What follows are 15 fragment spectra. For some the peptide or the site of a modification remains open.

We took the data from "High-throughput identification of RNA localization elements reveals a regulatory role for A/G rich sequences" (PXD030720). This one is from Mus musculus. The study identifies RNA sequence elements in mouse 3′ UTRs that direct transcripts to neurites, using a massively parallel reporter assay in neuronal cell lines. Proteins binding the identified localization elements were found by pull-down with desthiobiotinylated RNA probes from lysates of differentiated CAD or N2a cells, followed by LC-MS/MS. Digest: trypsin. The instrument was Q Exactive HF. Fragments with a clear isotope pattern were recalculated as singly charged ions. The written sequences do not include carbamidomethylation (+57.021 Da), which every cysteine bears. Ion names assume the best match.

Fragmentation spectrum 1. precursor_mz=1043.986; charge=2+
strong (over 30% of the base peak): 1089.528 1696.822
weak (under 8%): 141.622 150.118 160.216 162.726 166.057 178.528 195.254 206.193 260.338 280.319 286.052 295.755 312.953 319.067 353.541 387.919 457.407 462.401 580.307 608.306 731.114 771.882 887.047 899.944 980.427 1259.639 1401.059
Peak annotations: 1089.528 is y12, 1259.639 is y14 +GI, 771.882 is y17++ +PGE, 1696.822 is y19 +PG, 980.427 is b11-H2O
Best hit: DSSTPGPGEGIPLSNGGGGSTSR
Posterior probability: 60%
Other candidates: other (40%)
Observed mass: 2085.957 Da

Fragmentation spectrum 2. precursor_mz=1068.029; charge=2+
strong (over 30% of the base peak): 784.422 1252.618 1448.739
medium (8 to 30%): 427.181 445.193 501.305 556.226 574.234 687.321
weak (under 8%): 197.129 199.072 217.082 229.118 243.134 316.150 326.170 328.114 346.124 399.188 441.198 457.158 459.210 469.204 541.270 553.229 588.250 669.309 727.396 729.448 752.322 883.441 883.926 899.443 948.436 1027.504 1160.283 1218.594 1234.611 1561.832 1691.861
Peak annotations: 501.305 is y5, 727.396 is y7 +PE, 784.422 is y8 +G, 899.443 is y9 +D, 1027.504 is y11 +GA, 1252.618 is y14 +PGA, 1448.739 is y16 +PV, 1561.832 is y17 +L, 217.082 is b2 +ES, 346.124 is b3 +E, 445.193 is b4 +V, 574.234 is b5 +E, 687.321 is b6 +L, 883.441 is b8 +PV, 1234.611 is y14-H2O, 199.072 is b2-H2O, 328.114 is b3-H2O, 427.181 is b4-H2O, 556.226 is b5-H2O, 669.309 is b6-H2O, 1218.594 is b13-H2O, 197.129 is int(PV), 229.118 is int(EV), 243.134 is int(EL), 316.150 is int(SEV), 469.204 is int(PGAGAD)
Best hit: ESEVELPVPGAGADGPEPGLSK
Posterior probability: 99%
Observed mass: 2134.043 Da

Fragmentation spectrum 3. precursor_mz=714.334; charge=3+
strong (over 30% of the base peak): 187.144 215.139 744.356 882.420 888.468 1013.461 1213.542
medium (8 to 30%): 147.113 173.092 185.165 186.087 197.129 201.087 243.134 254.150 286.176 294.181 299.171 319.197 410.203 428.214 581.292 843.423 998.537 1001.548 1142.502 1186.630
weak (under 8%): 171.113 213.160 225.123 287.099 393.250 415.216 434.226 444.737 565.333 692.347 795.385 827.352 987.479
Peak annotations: 147.113 is y1 +K, 319.197 is y3 +TA, 434.226 is y4 +D, 581.292 is y5 +F, 744.356 is y6 +Y, 843.423 is y7 +V, 987.479 is y9 +GS, 213.160 is b2 +IV, 185.165 is a2
Best hit: IVDNGYGYASNGSVYFDTAK
Posterior probability: 90%
Observed mass: 2139.980 Da

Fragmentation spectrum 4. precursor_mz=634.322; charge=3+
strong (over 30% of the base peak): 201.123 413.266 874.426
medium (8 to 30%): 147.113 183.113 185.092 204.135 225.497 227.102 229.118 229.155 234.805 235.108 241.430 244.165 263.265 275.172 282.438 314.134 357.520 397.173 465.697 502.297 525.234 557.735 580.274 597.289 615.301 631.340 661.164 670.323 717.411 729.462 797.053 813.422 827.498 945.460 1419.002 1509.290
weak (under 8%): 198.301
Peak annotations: 147.113 is y1 +K, 204.135 is y2 +G, 275.172 is y3 +A, 502.297 is y5 +LN, 631.340 is y6 +E, 874.426 is y8 +DQ, 945.460 is y9 +A, 229.118 is b2 +EV, 201.123 is a2, 314.134 is int(PES), 615.301 is int(PESTIS)
Best hit: EVPESTISLADQELNAGK
Posterior probability: 90%
Observed mass: 1899.944 Da

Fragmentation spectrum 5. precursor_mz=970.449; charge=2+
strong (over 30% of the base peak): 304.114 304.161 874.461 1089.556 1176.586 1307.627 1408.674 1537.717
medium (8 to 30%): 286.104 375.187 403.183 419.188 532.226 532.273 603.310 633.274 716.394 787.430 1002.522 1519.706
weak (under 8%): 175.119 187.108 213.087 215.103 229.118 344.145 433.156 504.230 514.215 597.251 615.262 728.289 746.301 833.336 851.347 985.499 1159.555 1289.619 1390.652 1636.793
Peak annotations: 175.119 is y1 +R, 304.161 is y2 +E, 419.188 is y3 +D, 532.273 is y4 +L, 603.310 is y5 +A, 716.394 is y6 +L, 787.430 is y7 +A, 874.461 is y8 +S, 1002.522 is y9 +Q, 1089.556 is y10 +S, 1176.586 is y11 +S, 1307.627 is y12 +M, 1408.674 is y13 +T, 1537.717 is y14 +E, 1636.793 is y15 +V, 304.114 is b3 +TSD, 403.183 is b4 +V, 532.226 is b5 +E, 633.274 is b6 +T, 851.347 is b8 +MS, 985.499 is y9-NH3, 1159.555 is y11-NH3, 1289.619 is y12-H2O, 1390.652 is y13-H2O, 1519.706 is y14-H2O, 286.104 is b3-H2O, 514.215 is b5-H2O, 615.262 is b6-H2O, 746.301 is b7-H2O, 833.336 is b8-H2O, 375.187 is a4, 504.230 is a5, 187.108 is int(DV-CO), 215.103 is int(DV), 229.118 is int(VE), 344.145 is int(DVE)
Best hit: TSDVETMSSQSALALDER
Posterior probability: 99%
Observed mass: 1938.883 Da

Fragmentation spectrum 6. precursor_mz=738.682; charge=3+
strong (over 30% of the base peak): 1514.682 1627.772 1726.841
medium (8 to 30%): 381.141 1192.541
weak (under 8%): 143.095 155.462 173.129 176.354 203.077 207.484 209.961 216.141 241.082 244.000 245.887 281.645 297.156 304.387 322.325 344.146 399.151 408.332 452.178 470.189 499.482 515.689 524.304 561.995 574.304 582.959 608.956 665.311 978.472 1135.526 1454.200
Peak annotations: 1135.526 is y9, 1192.541 is y10 +G, 665.311 is y11++ +H, 1514.682 is y14 +GAG, 1627.772 is y15 +L, 1726.841 is y16 +V, 978.472 is y19++ +GTA, 241.082 is b2-H2O, 399.151 is b4-H2O, 470.189 is b5-H2O
Best hit: EEGTAVLGAGHGPDTEEEFLR
Posterior probability: 90%
Observed mass: 2213.024 Da

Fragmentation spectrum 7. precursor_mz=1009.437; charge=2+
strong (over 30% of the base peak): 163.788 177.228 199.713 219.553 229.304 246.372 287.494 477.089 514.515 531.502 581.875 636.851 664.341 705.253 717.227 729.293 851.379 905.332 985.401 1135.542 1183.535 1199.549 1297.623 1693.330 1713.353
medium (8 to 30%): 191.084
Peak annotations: 985.401 is y8
Best hit: FPGKDSETNGPQNDSHCK
Posterior probability: 60%
Other candidates: other (40%)
Observed mass: 2016.859 Da

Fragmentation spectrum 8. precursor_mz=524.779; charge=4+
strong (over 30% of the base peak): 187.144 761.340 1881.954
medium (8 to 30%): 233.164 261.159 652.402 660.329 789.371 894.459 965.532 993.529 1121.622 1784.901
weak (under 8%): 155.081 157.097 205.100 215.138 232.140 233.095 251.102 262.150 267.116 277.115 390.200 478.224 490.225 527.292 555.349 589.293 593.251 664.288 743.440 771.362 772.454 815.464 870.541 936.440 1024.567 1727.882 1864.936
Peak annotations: 262.150 is y2 +SR, 478.224 is y4 +SE, 593.251 is y5 +D, 664.288 is y6 +A, 761.340 is y7 +P, 1727.882 is y15, 1784.901 is y16 +G, 1881.954 is y17 +P, 215.138 is b2 +TL, 1864.936 is y17-NH3, 187.144 is a2, 155.081 is int(PG)
Best hit: TLPGMNRPIQVKPADSESR
Posterior probability: 90%
Observed mass: 2095.087 Da

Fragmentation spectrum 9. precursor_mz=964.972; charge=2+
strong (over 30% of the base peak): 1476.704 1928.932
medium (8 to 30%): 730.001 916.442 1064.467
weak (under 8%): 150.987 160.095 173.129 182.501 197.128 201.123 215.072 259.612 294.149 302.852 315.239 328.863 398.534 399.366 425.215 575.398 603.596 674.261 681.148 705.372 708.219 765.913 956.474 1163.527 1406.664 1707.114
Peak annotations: 705.372 is y6, 1064.467 is y9 +DED, 1163.527 is y10 +V, 1476.704 is y13 +AEL, 197.128 is b2 +VP, 1928.932 is parent, 425.215 is int(PQQA)
Best hit: VPQQAELVDEDAMSQIR
Posterior probability: 90%
Observed mass: 1927.929 Da

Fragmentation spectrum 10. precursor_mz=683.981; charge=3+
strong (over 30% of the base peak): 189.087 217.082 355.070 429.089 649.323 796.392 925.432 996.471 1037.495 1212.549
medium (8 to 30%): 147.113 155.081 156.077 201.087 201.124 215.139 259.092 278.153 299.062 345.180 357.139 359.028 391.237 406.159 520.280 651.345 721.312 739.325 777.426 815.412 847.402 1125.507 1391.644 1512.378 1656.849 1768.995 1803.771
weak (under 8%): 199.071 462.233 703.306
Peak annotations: 147.113 is y1 +K, 278.153 is y2 +M, 391.237 is y3 +I, 520.280 is y4 +E, 649.323 is y5 +E, 796.392 is y6 +F, 996.471 is y8 +AE, 1212.549 is y10 +SE, 847.402 is y15++, 357.139 is b4, 739.325 is b8, 925.432 is b10 +VS, 1125.507 is b12 +EA, 721.312 is b8-H2O, 155.081 is int(GP), 189.087 is int(ST), 199.071 is int(SE-H2O), 201.087 is int(EA), 201.124 is int(TV), 217.082 is int(SE), 259.092 is int(EE), 406.159 is int(EFE)
Best hit: DSGPPPSTVSEAEFEEIMK
Posterior probability: 99%
Observed mass: 2048.921 Da

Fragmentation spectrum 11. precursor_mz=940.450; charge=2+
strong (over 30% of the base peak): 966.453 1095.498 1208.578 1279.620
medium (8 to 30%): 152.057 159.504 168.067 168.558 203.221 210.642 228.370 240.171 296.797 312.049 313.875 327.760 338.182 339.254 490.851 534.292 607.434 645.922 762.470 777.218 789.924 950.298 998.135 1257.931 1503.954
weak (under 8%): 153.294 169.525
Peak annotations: 338.182 is y2 +YR, 966.453 is y8, 1095.498 is y9 +E, 1208.578 is y10 +I, 1279.620 is y11 +A
Best hit: STDSPIAIEPLSESDYR
Posterior probability: 90%
Observed mass: 1878.885 Da

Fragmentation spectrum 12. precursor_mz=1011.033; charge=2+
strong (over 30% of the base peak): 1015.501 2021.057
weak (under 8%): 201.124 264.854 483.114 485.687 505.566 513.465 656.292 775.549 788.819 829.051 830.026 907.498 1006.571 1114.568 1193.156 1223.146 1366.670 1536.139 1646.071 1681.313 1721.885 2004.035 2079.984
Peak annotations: 1015.501 is y8, 1114.568 is y9 +V, 1721.885 is y15, 201.124 is b2 +TV, 907.498 is b9, 1006.571 is b10 +V, 2021.057 is parent
Best hit: TVVSGLVNHVPLEQMQNR
Posterior probability: 60%
Other candidates: other (40%)
Observed mass: 2020.051 Da

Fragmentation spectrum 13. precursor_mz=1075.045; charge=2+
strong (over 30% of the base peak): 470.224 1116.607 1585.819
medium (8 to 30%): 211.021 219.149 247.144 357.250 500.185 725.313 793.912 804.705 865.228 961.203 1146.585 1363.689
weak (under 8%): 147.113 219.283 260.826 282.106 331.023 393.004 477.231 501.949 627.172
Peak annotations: 147.113 is y1 +K, 357.250 is y3 +PL, 1116.607 is y10, 1585.819 is y15, 247.144 is b2 +FV, 477.231 is b4 +ET, 219.149 is a2, 470.224 is int(PSGLD)
Best hit: FVETSPSGLDPNASVYQPLK
Posterior probability: 90%
Observed mass: 2148.075 Da

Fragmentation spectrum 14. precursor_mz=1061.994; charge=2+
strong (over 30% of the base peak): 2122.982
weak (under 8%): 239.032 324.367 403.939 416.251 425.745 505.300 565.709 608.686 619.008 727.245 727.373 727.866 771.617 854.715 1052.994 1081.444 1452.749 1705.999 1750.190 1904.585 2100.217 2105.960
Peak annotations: 416.251 is y4, 1452.749 is y14, 1052.994 is parent-H2O++, 2122.982 is parent
Best hit: EEEGPEPPKAEAQEGEPTAK
Posterior probability: 60%
Other candidates: other (40%)
Observed mass: 2121.973 Da

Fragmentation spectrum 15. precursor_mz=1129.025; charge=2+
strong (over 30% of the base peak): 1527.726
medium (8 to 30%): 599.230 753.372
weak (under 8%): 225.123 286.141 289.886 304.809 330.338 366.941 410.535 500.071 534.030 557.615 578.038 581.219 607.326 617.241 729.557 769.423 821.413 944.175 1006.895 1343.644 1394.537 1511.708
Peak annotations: 753.372 is y6, 1343.644 is y11, 1527.726 is y13 +PS, 617.241 is b6, 225.123 is b2-H2O, 599.230 is b6-H2O, 286.141 is int(LGD)
Best hit: ELGDDSLPSSQFLDGMNYLR
Posterior probability: 60%
Other candidates: other (40%)
Observed mass: 2256.035 Da